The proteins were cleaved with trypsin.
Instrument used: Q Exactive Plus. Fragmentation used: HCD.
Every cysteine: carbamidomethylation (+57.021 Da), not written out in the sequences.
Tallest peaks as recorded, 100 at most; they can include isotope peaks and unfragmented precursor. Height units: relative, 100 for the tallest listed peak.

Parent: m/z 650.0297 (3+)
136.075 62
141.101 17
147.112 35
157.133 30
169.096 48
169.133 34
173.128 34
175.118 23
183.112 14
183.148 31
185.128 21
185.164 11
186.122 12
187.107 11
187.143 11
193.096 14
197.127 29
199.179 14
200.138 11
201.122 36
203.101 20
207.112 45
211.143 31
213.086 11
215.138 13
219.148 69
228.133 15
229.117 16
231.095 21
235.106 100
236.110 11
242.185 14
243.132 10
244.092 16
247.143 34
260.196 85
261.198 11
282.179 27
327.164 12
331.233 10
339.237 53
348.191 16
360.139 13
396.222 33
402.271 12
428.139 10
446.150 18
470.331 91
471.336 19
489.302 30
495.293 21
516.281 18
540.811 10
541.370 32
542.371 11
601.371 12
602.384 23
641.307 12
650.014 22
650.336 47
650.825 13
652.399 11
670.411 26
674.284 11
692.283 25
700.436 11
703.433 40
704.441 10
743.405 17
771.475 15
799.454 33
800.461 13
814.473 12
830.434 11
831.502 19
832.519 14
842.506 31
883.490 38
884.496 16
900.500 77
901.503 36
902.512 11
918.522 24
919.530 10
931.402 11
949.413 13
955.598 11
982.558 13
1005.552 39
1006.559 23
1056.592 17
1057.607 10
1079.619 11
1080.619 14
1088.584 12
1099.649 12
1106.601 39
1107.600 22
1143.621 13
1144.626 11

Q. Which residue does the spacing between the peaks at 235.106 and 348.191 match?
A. The residue mass of leucine or isoleucine (L/I) is 113.084, which matches the gap of 113.085.

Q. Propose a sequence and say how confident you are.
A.
#1 YAIPAINVTSSQTLSAALK, high

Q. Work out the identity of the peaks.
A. immonium Y at 136.075, y1 at 147.112, a2 at 207.112, b2 at 235.106, b2 isotope at 236.110, y2-H2O at 242.185, y2 at 260.196, y2 isotope at 261.198, int(AIP) at 282.179, y3 at 331.233, b3 at 348.191, int(PAIN) at 396.222, y4 at 402.271, y5 at 489.302, int(PAINV) at 495.293, b5 at 516.281, y6 at 602.384, y7 at 703.433, y7 isotope at 704.441, b7 at 743.405, y8-NH3 at 814.473, y8 at 831.502, y9-H2O at 900.500, y9-H2O isotope at 901.503, y9-H2O 2nd isotope at 902.512, y9 at 918.522, y9 isotope at 919.530, y10 at 1005.552, y10 isotope at 1006.559, y11-H2O at 1088.584, y11 at 1106.601, y11 isotope at 1107.600

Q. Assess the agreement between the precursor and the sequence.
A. The calculated m/z is 650.0298, so the error is -0.2 ppm.

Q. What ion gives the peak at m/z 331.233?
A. The peak at m/z 331.233 belongs to y3, i.e. the last 3 residues (ALK), charge 1+.

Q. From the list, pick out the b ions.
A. b2, b3, b5 and b7.